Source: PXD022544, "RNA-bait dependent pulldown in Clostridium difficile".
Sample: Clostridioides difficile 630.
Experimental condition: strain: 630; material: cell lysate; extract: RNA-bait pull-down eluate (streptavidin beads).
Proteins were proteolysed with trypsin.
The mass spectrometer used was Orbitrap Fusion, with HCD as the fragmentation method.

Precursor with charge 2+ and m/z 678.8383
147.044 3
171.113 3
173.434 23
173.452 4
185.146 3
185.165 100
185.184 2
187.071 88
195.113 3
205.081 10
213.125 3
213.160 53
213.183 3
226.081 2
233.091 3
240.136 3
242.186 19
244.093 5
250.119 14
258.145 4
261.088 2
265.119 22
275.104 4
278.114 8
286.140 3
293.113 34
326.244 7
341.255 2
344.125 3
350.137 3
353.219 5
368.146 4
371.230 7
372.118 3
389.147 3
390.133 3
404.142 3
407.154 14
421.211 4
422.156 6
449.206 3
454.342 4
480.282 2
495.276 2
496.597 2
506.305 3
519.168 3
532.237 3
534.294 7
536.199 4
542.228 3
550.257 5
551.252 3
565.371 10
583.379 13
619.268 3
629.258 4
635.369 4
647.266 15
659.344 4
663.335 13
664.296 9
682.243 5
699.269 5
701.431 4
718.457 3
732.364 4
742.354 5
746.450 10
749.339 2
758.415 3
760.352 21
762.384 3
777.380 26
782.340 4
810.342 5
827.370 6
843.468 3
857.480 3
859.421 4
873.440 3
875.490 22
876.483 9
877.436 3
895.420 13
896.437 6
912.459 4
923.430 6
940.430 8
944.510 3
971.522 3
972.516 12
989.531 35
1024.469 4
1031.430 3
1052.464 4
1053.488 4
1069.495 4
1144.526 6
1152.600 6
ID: LVLKEYENYEG
Posterior probability: 99%
Modified residues: none
Chemical formula: C62H93N13O21
Monoisotopic mass: 1355.6609 Da
Error: +0.8 ppm
Matched intensity: 64%
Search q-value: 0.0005
Measured neutral mass: 1355.662 Da
Residues the ladder does not order: L1-V2, E10-G11
Assigned peaks:
185.165  a2
187.071  y2-H2O
213.160  b2
989.531  b8
293.113  int EY
875.490  b7
265.119  int EY-CO
242.186  int LK
407.154  int YEN
250.119  int NY-CO
583.379  b5
972.516  b8-NH3
205.081  y2
565.371  b5-H2O
746.450  b6
278.114  int NY
371.230  int LKE
534.294  int LKEY
326.244  b3
1152.600  b9
1144.526  y9
422.156  int EYE
353.219  int LKE-H2O
244.093  int EN
454.342  b4
368.146  y3
536.199  int EYEN
258.145  int KE
275.104  int EY-H2O
421.211  int KEY
1031.430  y8
350.137  y3-H2O
240.136  int KE-H2O
857.480  b7-H2O
971.522  b8-H2O
389.147  int YEN-H2O
226.081  int EN-H2O
341.255  int VLK
495.276  b8(2+)